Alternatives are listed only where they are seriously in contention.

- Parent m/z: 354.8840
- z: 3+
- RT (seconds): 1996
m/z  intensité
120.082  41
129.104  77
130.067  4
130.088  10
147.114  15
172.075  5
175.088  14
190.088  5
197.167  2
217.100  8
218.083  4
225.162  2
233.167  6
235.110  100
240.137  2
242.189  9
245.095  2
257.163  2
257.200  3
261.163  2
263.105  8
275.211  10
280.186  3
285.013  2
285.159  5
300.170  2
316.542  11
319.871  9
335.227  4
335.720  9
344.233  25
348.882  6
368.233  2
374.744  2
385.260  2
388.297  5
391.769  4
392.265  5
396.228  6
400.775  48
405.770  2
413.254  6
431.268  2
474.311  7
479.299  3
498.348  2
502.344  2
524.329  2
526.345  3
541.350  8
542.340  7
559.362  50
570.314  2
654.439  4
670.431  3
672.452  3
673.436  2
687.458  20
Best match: DFLKGNIKK
Reliability: 99%
PTMs: none
Elemental formula: C49H83N13O13
Monoisotopic mass: 1061.6233 Da
Species: Homo sapiens
Observed mass: 1061.630 Da
Peaks accounted for: 120.082 -> immonium F | 129.104 -> y1-H2O | 130.088 -> y1-NH3 | 147.114 -> y1 | 172.075 -> internal GN | 233.167 -> internal FL-CO | 235.110 -> a2 | 242.189 -> internal LK | 245.095 -> b2-H2O | 257.200 -> y2-H2O | 261.163 -> internal FL | 263.105 -> b2 | 275.211 -> y2 | 280.186 -> y5++ | 285.159 -> internal GNI | 300.170 -> internal KGN | 316.542 -> y8+++ | 335.720 -> y6-NH3++ | 344.233 -> y6++ | 348.882 -> parent-H2O+++ | 388.297 -> y3 | 392.265 -> y7-NH3++ | 400.775 -> y7++ | 413.254 -> internal LKGN | 474.311 -> y8++ | 502.344 -> y4 | 542.340 -> y5-NH3 | 559.362 -> y5 | 670.431 -> y6-NH3 | 687.458 -> y6

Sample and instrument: organism=Homo sapiens. The protease used was trypsin. Fragmentation was done with HCD.